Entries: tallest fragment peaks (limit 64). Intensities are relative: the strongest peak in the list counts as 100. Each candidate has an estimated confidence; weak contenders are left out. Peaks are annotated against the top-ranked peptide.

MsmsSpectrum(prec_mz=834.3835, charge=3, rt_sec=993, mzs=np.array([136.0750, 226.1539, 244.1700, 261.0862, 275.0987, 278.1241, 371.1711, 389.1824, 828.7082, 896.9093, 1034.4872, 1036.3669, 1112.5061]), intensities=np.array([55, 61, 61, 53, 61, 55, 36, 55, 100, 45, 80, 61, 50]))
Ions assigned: 244.17 -> y(2) +PK | 896.91 -> y(15)^2+ | 1034.49 -> y(17)^2+ +FQ | 1112.51 -> y(19)^2+ +GV | 226.15 -> y(2)-H2O | 261.09 -> b(2)-NH3 | 828.71 -> prec-NH3^3+ | 136.08 -> imm. Y
Suggested sequence: YNGVFQE(me)C(cam)C(cam)QAEDKGAC(cam)LLPK (very low); else YNGVFQEC(cam)C(cam)QAE(me)DKGAC(cam)LLPK (very low); else YNGVFQEC(cam)C(cam)QAED(me)KGAC(cam)LLPK (very low); else YNGVFQEC(cam)C(cam)QAEDK(me)GAC(cam)LLPK (very low)
Localization is not certain.
Precursor neutral mass: 2500.129 Da

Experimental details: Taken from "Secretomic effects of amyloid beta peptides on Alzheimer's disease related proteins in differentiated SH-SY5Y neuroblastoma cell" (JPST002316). The sample was sourced from Homo sapiens. Culture medium proteins acetone-precipitated, reduced (DTT), alkylated (iodoacetamide), trypsin digested; nanoLC (Ultimate3000) coupled to ZenoTOF 7600, DDA top 50, MaxQuant label-free quantification. Experimental condition: strain: SH-SY5Y; material: culture medium (secretome); differentiation: retinoic acid and BDNF; treatment: none; medium: DMEM with 10% FBS; method: nanoLC ZenoTOF 7600 DDA. Enzymatic digestion was performed using trypsin.